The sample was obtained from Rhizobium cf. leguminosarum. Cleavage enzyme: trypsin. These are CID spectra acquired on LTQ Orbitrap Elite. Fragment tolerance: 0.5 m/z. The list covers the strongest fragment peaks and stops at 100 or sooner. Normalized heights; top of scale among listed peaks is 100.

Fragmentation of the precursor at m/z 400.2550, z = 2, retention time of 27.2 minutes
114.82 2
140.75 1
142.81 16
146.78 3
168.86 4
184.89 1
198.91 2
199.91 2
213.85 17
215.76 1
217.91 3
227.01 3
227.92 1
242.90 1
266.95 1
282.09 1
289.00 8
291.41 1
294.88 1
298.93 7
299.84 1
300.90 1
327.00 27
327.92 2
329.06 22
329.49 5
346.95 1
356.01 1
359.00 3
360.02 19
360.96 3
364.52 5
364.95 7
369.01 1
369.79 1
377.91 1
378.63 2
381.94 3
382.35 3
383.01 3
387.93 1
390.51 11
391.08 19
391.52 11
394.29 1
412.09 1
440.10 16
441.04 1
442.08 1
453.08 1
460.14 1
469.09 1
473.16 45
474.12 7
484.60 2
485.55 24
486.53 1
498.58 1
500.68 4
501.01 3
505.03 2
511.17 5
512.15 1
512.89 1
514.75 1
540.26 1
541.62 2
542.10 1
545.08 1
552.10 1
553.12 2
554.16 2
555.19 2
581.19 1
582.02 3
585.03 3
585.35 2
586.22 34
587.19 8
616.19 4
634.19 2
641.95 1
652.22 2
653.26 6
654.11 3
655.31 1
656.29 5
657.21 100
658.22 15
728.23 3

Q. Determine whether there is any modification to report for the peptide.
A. Modifications to report: none.

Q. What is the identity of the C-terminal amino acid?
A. Lysine [K].

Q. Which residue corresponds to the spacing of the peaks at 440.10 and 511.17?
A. The two peaks differ by 71.07; this matches alanine (A), residue mass 71.04.

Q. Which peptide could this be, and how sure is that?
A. AAALIAAAK (prob. 99%)

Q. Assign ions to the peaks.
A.
- a_2, 114.82
- b_2, 142.81
- b_3, 213.85
- y_2, 217.91
- y_3, 289.00
- b_4, 327.00
- y_7(2+), 329.06
- y_4, 360.02
- y_4 isotope, 360.96
- y_8(2+), 364.52
- parent-H2O(2+), 391.08
- b_5, 440.10
- b_5 isotope, 441.04
- y_5, 473.16
- y_5 isotope, 474.12
- b_6, 511.17
- b_6 isotope, 512.15
- a_7, 554.16
- y_6, 586.22
- y_6 isotope, 587.19
- b_8, 653.26
- y_7, 657.21
- y_7 isotope, 658.22
- y_8, 728.23

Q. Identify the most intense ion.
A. m/z 657.21: y_7, the last 7 residues (ALIAAAK), charge 1+.

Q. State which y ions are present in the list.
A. y2, y3, y4, y5, y6, y7 and y8.

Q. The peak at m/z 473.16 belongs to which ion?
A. The signal at m/z 473.16 is annotated y_5: the last 5 residues (IAAAK), charge 1+.